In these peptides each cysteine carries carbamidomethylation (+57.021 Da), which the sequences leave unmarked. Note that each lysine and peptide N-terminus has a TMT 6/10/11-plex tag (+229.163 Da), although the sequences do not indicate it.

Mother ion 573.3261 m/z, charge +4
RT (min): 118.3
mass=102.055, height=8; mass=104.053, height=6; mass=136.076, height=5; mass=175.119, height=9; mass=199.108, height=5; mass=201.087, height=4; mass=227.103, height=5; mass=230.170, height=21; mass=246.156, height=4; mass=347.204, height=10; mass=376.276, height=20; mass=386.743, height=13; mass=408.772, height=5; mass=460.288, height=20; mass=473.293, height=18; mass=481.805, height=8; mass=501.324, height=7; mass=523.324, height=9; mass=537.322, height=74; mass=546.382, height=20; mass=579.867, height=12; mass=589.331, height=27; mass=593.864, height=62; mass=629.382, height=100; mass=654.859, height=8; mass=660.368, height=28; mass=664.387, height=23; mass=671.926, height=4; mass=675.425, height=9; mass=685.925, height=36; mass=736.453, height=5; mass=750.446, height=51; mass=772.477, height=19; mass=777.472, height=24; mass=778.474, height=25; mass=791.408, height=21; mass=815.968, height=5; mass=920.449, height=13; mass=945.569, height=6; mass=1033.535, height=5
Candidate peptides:
* KTQEQLALEMAELTAR [99%]
Mods: only the fixed ones
Formula: C93[13C]8H174N24[15N]2O31S
Calculated monoisotopic mass: 2289.2768 Da
Precursor mass error: -0.7 ppm
Bond coverage: 13 of 15
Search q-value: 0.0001
Taxon: Felis catus
Precursor neutral mass: 2289.275 Da
Stretches of unproven order: K1-Q3
Fragment ions: imm E 102.055; imm M 104.053; y1 175.119; int(AE) 201.087; intact tag 230.170; y2 246.156; y3 347.204; b3++ 408.772; y4 460.288; b4++ 473.293; b5++ 537.322; y5 589.331; b6++ 593.864; b7++ 629.382; y6 660.368; b8++ 685.925; b9++ 750.446; y7 791.408; b10++ 815.968; y8 920.449; b4 945.569; y9 1033.535

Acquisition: The sample was taken from Felis catus. Recorded for this sample: material: kidney medulla. enzyme=trypsin. Mass spectrometer: Orbitrap Fusion Lumos.